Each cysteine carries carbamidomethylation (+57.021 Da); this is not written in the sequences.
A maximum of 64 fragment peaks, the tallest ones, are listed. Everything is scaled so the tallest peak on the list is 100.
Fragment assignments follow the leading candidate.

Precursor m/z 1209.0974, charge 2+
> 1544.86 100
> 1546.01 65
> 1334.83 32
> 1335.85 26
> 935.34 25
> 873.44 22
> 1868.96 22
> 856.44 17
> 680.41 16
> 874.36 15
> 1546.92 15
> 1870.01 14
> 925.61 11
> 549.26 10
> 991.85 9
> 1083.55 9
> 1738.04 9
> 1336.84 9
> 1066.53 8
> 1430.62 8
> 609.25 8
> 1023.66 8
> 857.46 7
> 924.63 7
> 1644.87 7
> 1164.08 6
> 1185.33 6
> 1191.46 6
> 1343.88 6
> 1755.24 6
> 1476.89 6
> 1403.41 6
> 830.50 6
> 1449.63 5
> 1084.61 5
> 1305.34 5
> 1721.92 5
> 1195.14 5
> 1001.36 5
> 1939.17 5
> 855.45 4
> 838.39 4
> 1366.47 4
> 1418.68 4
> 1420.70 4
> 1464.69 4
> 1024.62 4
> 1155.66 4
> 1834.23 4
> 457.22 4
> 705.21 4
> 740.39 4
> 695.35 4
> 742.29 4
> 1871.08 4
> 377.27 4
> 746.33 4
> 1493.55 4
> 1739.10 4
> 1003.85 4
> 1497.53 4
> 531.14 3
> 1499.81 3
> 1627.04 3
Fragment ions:
680.41 y6
924.63 y8
1023.66 y9
1334.83 y12
1544.86 y14
1868.96 y17
935.34 y17++
549.26 b5
873.44 b8
1083.55 b10
1738.04 b16
531.14 b5-H2O
742.29 b7-H2O
855.45 b8-H2O
856.44 b8-NH3
1066.53 b10-NH3
1476.89 b14-NH3
857.46 b8-NH3 iso1
874.36 b8 iso1
1024.62 y9 iso1
1084.61 b10 iso1
1335.85 y12 iso1
1546.01 y14 iso1
1739.10 b16 iso1
1870.01 y17 iso1
Best hit: CASDDPNLPLPDVVMILSAFSR (high)
Modified residues: only the fixed ones; Precursor mass error: +1.5 ppm; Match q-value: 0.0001; Source protein: RNA-editing substrate-binding complex 6 protein domain-containing protein (Tb10.6k15.0310, Q389X9); Protein positions: 676-697; Measured neutral mass: 2416.180 Da

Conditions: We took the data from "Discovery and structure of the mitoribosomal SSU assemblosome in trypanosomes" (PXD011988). The sample comes from Trypanosoma brucei brucei TREU927. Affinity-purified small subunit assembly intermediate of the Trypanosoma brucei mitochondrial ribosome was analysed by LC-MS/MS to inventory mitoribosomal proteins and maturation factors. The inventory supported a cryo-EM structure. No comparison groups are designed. Recorded for this sample: strain: TREU927; material: affinity-purified mitoribosomal small subunit assembly intermediate. The proteins had been digested by trypsin. MS/MS acquired on LTQ Orbitrap Elite. Fragment masses are of low resolution, good to about 0.5 m/z.